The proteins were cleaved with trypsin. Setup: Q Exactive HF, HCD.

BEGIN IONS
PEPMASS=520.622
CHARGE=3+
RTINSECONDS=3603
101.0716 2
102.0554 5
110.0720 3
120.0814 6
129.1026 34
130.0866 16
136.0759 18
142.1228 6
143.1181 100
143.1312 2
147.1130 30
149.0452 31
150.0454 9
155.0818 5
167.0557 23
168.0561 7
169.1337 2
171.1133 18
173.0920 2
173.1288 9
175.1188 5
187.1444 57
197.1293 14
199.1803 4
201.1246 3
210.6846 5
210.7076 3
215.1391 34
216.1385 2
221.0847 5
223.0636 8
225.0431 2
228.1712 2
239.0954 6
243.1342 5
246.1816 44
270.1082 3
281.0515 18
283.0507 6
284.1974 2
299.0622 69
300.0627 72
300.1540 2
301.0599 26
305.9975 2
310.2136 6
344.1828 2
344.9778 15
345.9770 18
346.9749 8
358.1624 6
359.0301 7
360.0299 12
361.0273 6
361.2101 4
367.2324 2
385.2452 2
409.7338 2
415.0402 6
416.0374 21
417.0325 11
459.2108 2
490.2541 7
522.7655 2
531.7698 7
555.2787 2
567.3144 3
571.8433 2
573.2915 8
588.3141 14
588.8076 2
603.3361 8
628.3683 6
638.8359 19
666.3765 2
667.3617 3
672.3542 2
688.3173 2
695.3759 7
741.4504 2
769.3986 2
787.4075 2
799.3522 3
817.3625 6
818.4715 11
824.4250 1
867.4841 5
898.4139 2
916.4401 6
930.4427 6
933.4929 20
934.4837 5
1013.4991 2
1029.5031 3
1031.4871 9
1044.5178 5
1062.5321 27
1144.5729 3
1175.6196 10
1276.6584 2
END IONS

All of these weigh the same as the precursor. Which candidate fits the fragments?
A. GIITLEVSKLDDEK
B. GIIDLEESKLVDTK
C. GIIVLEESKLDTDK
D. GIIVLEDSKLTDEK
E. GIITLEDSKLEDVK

E
The matched b and y ions number 12 for A, 6 for B, 6 for C, 6 for D and 18 for E.

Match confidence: 99%
What each peak is:
102.0554: Imm-E
129.1026: y1-H2O
130.0866: y1-NH3
143.1181: a2
147.1130: y1
171.1133: b2
228.1712: y2-H2O
246.1816: y2
284.1974: b3
344.1828: y3-NH3
358.1624: int LED
361.2101: y3
367.2324: b4-H2O
385.2452: b4
409.7338: y7²⁺
459.2108: int TLED
490.2541: y4
522.7655: y9-H2O²⁺
531.7698: y9²⁺
588.3141: y10²⁺
603.3361: y5
638.8359: y11²⁺
695.3759: y12²⁺
818.4715: y7
933.4929: y8
1044.5178: y9-H2O
1062.5321: y9
1175.6196: y10
1276.6584: y11